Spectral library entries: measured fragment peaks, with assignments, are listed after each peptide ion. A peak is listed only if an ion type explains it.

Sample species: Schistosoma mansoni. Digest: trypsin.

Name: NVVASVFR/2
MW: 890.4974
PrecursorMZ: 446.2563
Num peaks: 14
72.081 100 Imm-V
87.055 7 a1
112.087 5 Imm-R-NH3
120.081 80 Imm-F
158.092 11 y1-NH3
175.119 35 y1
186.124 77 a2
214.118 16 b2
240.134 9 int VAS-H2O
258.144 10 int VAS
305.161 11 y2-NH3
508.290 9 y4
579.325 25 y5
678.391 39 y6
Confidence in the match: very high, 99%